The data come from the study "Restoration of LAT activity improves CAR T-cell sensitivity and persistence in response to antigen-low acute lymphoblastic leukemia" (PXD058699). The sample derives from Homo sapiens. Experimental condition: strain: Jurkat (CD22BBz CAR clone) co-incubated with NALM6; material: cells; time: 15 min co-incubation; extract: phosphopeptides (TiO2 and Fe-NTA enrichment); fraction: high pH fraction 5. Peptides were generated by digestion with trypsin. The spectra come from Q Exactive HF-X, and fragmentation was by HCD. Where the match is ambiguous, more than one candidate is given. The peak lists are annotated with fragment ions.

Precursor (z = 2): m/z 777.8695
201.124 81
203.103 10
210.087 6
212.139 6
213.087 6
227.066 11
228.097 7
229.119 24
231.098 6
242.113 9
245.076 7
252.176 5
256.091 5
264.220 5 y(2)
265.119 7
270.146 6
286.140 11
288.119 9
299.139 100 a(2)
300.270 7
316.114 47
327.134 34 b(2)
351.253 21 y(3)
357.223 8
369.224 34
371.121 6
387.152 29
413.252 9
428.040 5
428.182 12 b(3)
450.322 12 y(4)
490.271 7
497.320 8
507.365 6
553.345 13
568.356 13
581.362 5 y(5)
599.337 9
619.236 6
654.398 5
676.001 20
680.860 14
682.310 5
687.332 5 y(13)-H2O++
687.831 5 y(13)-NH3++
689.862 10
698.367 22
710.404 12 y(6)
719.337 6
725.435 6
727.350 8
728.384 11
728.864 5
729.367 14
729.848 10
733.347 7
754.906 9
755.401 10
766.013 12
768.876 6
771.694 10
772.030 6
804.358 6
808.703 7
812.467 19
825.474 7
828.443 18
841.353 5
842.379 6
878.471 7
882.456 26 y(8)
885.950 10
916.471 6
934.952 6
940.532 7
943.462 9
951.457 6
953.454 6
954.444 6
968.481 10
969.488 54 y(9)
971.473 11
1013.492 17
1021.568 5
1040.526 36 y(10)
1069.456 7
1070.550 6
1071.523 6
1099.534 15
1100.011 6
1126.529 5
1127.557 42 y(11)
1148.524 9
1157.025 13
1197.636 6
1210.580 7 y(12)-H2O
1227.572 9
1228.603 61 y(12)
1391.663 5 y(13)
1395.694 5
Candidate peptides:
#1 YYTSASGDEMVSLK(+4) (99%)
Mods: a SILAC label on K14
Chemical formula: C67H99[2H]4N15O25S
Precursor error: +1.5 ppm
Matched intensity: 33%
Measured neutral mass: 1553.724 Da
Residues the ladder does not order: G7-D8, L13-K14